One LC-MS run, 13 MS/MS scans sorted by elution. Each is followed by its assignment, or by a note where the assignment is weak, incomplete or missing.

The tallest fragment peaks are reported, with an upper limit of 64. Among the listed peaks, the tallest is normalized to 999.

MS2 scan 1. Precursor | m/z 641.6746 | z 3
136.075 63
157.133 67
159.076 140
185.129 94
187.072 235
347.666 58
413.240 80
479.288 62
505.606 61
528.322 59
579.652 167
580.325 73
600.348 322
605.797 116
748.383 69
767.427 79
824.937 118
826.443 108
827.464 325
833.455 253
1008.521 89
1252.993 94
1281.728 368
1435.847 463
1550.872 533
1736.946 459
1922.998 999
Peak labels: y5 600.348, y7 827.464, y13 1435.847, y14 1550.872, y15++ 833.455, y16 1736.946, y16+++ 579.652, b2 187.072, b12++ 605.797, y14-NH3++ 767.427, y15-NH3++ 824.937, a2 159.076, precursor 1922.998
Shortlist:
  GEADN(+0.98)GRKGPLNLPNLTR, probability 80%

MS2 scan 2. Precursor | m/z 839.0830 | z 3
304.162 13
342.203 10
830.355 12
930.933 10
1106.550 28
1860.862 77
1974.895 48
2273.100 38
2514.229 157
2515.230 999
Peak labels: y2 304.162, y16 1860.862, y16++ 930.933, y20 2273.100, b3 342.203, b20++ 1106.550, precursor 2515.230
Shortlist:
  LEVVVN(+0.98)ERREEESAAAAEVEER, probability 55%

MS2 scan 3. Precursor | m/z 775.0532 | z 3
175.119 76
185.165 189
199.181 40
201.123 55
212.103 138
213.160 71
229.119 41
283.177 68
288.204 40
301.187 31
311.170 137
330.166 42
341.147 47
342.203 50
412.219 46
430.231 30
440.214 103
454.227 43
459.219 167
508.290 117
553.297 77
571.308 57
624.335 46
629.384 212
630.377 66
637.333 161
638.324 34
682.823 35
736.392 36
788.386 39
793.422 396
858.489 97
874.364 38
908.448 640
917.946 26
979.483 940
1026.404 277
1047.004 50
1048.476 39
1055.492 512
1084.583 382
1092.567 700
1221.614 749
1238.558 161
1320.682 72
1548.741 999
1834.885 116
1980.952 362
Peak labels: y1 175.119, y2 288.204, y5 629.384, y7 858.489, y9 1084.583, y16 1980.952, y17++ 1055.492, b2 213.160, b3 342.203, b10 1238.558, a2 185.165
Shortlist:
  VIEFNC(+57.02)RFGDPETQPIMLR selected as M+1, probability 90%
Intensity explained: 24%

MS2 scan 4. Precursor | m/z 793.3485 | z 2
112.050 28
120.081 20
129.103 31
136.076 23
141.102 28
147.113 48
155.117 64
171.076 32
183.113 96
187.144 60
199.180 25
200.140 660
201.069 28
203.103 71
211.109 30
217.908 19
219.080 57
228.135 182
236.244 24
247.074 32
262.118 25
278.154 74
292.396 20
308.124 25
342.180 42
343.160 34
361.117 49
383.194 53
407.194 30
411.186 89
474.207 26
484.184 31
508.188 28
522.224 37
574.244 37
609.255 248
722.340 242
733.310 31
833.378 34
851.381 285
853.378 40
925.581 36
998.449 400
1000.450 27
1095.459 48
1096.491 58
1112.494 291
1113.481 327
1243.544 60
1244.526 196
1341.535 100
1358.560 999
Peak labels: y1 147.113, y2 278.154, y3 407.194, y4 522.224, y5 609.255, y6 722.340, y7 851.381, y8 998.449, y9 1112.494, y10 1243.544, y11 1358.560, b2 228.135, b3 343.160, b4 474.207, y1-H2O 129.103, y7-H2O 833.378, y9-NH3 1095.459, y11-NH3 1341.535, b2-NH3 211.109, a2 200.140, int(N(+0.98)M-CO) 219.080, int(N(+0.98)M) 247.074, int(NF) 262.118, int(N(+0.98)MN) 361.117, int(N(+0.98)MNF) 508.188, imm. F 120.081
Shortlist:
  NLN(+0.98)MNFELSDEMK, probability 60%
  NLNMN(+0.98)FELSDEMK, probability 40%
Positional isomers that this scan does not fully resolve.

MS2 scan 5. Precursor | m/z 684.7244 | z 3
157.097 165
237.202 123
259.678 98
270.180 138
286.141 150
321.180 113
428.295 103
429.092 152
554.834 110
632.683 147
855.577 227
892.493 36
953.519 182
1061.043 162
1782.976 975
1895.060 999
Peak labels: y8 855.577, y8++ 428.295, y17 1782.976, b1 157.097, b2 270.180, b18++ 953.519
Shortlist:
  (+43.01)-LLDEGRAGENVGVLLRGIK, probability 35%

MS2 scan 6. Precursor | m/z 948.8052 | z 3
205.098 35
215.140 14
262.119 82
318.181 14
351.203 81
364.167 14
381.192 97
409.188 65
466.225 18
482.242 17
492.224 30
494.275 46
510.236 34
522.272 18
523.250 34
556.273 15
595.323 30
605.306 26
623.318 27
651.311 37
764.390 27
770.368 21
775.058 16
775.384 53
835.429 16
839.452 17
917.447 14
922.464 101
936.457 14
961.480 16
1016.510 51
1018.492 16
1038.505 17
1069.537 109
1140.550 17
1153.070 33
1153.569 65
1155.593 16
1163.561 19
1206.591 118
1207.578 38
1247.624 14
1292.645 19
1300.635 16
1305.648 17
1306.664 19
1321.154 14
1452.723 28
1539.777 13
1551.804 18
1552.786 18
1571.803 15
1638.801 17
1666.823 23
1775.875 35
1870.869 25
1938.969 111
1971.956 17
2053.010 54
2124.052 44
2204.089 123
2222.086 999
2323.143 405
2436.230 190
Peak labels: y3 351.203, y4 466.225, y5 523.250, y6 651.311, y7 764.390, y8 835.429, y9 922.464, y10 1069.537, y11 1206.591, y12 1305.648, y13 1452.723, y14 1551.804, y15 1666.823, y18 1938.969, y21 2222.086, y22 2323.143, y23 2436.230, b2 205.098, b3 262.119, b4 409.188, b5 522.272, b6 623.318, b15++ 770.368, b16 1638.801, b17 1775.875, b24++ 1247.624, y18-NH3++ 961.480, y19-H2O++ 1018.492, y21-H2O 2204.089, y22-NH3++ 1153.569, b6-H2O 605.306, b22-NH3++ 1153.070, a4 381.192, a5 494.275, a6 595.323, int(IT) 215.140, int(GFI) 318.181, int(PADGSK) 556.273
Shortlist:
  GFGFITPADGSKDVFVHFSAIQGN(+0.98)GFK, probability 99%
Intensity explained: 83%
Taxon: Salmonella typhimurium

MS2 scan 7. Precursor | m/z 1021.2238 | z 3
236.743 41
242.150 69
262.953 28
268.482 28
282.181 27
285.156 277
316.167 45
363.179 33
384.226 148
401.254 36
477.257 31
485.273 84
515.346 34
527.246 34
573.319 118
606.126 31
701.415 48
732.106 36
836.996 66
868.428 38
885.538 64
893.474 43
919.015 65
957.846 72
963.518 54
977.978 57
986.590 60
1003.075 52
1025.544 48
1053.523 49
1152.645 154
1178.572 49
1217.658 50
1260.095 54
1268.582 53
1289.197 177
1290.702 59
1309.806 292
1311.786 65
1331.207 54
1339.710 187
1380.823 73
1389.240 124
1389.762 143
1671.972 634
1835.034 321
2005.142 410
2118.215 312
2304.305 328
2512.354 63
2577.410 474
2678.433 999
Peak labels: y5 573.319, y6 701.415, y8 885.538, y9 986.590, y12 1309.806, y13 1380.823, y16 1671.972, y17 1835.034, y19 2005.142, y19++ 1003.075, y20 2118.215, y22 2304.305, y22++ 1152.645, y25 2577.410, y25++ 1289.197, y26 2678.433, y26++ 1339.710, y27++ 1389.240, b2 285.156, b3 384.226, b4 485.273, y26-NH3++ 1331.207, b17-NH3++ 868.428, int(APL) 282.181, int(PGHA) 363.179
Shortlist:
  (+43.01)-IQVTGSEGELGIYPGHAPLLTAIKPGMIR, probability 80%

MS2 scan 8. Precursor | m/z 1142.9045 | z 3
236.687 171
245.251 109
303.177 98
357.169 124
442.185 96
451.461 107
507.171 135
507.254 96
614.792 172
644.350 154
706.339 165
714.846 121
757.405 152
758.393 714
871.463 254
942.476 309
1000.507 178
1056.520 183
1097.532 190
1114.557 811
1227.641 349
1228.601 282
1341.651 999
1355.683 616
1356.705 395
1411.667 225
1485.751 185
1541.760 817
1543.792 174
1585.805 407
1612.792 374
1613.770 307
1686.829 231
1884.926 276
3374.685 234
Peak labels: y2 303.177, y5 644.350, y6 758.393, y7 871.463, y8 1000.507, y9 1114.557, y10 1227.641, y12 1355.683, y14 1585.805, y15 1686.829, b7 757.405, b9 942.476, b10 1056.520, b12++ 614.792, b13 1341.651, b14++ 714.846, b15 1541.760, b16 1612.792, y9-NH3 1097.532, b14-NH3 1411.667, b14-NH3++ 706.339
Shortlist:
  (+43.01)-GLTQASRNANDGISIAQTTEGALNEINNNLQR, probability 70%

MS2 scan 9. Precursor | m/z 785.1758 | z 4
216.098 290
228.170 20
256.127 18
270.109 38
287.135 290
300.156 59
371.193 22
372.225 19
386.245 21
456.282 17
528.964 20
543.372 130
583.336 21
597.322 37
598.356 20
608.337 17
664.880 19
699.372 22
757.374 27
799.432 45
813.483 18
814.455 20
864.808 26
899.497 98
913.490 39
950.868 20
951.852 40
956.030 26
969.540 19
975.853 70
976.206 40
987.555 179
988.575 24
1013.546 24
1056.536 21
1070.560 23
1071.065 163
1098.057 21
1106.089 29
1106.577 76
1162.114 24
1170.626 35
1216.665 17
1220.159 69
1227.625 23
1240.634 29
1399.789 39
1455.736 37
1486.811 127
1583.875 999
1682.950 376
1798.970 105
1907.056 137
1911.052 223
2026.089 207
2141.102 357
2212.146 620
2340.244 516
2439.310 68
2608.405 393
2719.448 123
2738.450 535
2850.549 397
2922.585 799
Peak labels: y4 543.372, y6++ 386.245, y8 987.555, y10++ 608.337, y11++ 664.880, y12 1399.789, y13 1486.811, y14 1583.875, y15 1682.950, y16++ 899.497, y17 1911.052, y17++ 956.030, y18 2026.089, y18++ 1013.546, y19 2141.102, y19++ 1071.065, y20 2212.146, y20++ 1106.577, y21 2340.244, y21++ 1170.626, y22 2439.310, y22++ 1220.159, y25 2738.450, y25+++ 913.490, y27 2922.585, b2 216.098, b3 287.135, b7 699.372, b12 1227.625, b14 1455.736, b24++ 1240.634, y8-H2O 969.540, y20-NH3++ 1098.057, y21-NH3++ 1162.114, b3-NH3 270.109, int(VK) 228.170, int(IEG) 300.156, int(AIEG) 371.193, int(PSALID) 597.322
Shortlist:
  SQAIEGLVKAN(+0.98)DIDVPSALIDSEIDVLRR, probability 98%
Intensity explained: 80%

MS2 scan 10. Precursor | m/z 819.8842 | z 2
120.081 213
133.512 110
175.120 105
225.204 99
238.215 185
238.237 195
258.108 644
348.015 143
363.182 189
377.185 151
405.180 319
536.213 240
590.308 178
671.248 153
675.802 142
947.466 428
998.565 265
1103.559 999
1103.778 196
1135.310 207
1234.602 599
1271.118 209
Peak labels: y1 175.120, y3 363.182, y5 590.308, y8 947.466, y10 1103.559, y11 1234.602, b2 258.108, b3 405.180, b4 536.213, a3 377.185, imm. F 120.081
Shortlist:
  (+43.01)-DVFMGVDELQVGMR, probability 85%
Intensity explained: 68%

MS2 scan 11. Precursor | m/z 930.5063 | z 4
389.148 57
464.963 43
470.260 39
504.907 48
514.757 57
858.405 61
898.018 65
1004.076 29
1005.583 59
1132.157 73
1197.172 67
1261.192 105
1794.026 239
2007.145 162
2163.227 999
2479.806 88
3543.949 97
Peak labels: y17 1794.026, y19 2007.145, y19++ 1004.076, y21 2163.227, b3 389.148, b8 858.405
Shortlist:
  C(+57.02)DLIADGIIGAVEEVGVNVPVVVRLEGNNAELGAKK selected as M+1, probability 60%

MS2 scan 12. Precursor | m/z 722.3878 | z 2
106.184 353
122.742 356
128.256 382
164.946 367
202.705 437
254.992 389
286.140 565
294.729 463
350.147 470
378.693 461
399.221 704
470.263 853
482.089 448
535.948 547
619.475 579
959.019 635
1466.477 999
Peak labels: no ion series assigned
Shortlist: none found

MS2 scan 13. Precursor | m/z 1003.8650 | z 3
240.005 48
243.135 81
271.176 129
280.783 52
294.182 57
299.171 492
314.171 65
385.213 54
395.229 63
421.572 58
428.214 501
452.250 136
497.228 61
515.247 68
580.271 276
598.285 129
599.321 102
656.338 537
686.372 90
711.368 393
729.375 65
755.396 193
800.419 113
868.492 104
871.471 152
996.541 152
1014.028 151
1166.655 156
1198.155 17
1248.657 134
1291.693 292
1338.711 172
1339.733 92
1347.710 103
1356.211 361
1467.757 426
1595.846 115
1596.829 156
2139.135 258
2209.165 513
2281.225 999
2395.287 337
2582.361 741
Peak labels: y2 294.182, y3 395.229, y4 452.250, y5 599.321, y6 656.338, y8 868.492, y9 996.541, y11 1166.655, y13 1338.711, y14 1467.757, y15 1595.846, y20 2139.135, y22 2281.225, y25 2582.361, y25++ 1291.693, y26++ 1356.211, b3 299.171, b4 428.214, b5 515.247, b7 729.375, b8 800.419, y26-NH3++ 1347.710, b5-H2O 497.228, b6-H2O 598.285, b7-H2O 711.368, a3 271.176, int(LE) 243.135, int(ALE) 314.171
Shortlist:
  (+43.01)-AALESTLAAITESLKEGDAVQLVGFGTFK, probability 85%
Intensity explained: 75%
Taxon: Salmonella typhimurium

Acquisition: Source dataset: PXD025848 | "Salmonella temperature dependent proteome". The sample was taken from Salmonella enterica subsp. enterica serovar Typhimurium str. 14028S. The study examines how Salmonella Typhimurium adapts its proteome to growth outside the host, combining nutrient-rich (LB) or minimal (PCN) medium with growth temperatures from 8 °C to 37 °C. Whole-cell lysates of wild-type cultures at late-log phase were analysed by label-free quantification, with three biological replicates per condition. Each lower temperature was compared with 37 °C in the same medium. Digestion protease: trypsin. Tandem mass spectra were obtained on Q Exactive.